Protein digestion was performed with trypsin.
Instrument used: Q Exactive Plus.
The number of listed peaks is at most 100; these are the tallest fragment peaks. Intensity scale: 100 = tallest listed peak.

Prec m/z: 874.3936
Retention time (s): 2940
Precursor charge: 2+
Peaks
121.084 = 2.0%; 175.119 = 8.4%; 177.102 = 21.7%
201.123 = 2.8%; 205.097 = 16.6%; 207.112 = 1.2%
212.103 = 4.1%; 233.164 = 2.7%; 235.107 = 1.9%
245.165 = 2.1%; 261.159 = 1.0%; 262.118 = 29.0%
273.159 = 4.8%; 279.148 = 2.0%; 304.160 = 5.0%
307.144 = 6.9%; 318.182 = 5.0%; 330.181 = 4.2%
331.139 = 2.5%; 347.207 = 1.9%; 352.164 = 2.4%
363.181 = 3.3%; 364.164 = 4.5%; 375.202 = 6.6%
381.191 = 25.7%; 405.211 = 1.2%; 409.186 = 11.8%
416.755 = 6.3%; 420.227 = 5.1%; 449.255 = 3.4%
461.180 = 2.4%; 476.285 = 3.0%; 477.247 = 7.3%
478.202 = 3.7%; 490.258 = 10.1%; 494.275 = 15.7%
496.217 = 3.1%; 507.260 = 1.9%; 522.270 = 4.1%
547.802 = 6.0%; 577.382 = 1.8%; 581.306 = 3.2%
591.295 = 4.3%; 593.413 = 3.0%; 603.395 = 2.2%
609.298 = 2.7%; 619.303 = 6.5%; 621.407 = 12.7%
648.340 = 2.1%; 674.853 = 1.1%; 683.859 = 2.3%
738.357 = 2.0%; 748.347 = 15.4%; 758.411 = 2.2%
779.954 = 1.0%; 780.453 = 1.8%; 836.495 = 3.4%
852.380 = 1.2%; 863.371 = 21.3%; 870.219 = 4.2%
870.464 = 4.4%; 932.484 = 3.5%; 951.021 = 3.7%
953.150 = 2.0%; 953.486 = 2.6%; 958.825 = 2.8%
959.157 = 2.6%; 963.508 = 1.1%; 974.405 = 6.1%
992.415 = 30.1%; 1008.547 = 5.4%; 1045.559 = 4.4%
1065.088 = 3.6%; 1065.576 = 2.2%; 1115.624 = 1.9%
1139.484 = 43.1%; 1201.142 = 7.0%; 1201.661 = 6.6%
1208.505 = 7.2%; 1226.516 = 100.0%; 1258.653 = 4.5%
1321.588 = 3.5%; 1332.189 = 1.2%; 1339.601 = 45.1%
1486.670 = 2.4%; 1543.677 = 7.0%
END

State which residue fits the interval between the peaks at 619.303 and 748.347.
With a residue mass of 129.043, glutamate (E) matches the gap of 129.044.

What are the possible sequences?
1. GFGFLSFEDEESVER, high, 99%

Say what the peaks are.
175.119 [y1]; 177.102 [a2]; 201.123 [int. LS]; 205.097 [b2]; 207.112 [int. SF-CO]; 233.164 [int. FL-CO]; 235.107 [int. SF]; 261.159 [int. FL]; 262.118 [b3]; 304.160 [y2]; 318.182 [int. GFL]; 352.164 [int. FGF]; 381.191 [a4]; 405.211 [int. GFLS]; 409.186 [b4]; 490.258 [y4]; 494.275 [a5]; 522.270 [b5]; 581.306 [a6]; 591.295 [b6-H2O]; 609.298 [b6]; 619.303 [y5]; 738.357 [b7-H2O]; 748.347 [y6]; 863.371 [y7]; 974.405 [y8-H2O]; 992.415 [y8]; 1139.484 [y9]; 1208.505 [y10-H2O]; 1226.516 [y10]; 1321.588 [y11-H2O]; 1339.601 [y11]; 1486.670 [y12]; 1543.677 [y13]

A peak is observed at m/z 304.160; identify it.
m/z 304.160 is assigned as y2, that is, the last 2 residues (ER), charge 1+.

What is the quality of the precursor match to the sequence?
That is an error of -0.6 ppm, since the calculated m/z is 874.3941.

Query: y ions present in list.
y1, y2, y4, y5, y6, y7, y8, y9, y10, y11, y12 and y13.

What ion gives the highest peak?
The identity of the m/z 1226.516 peak is y10: the last 10 residues (SFEDEESVER), charge 1+.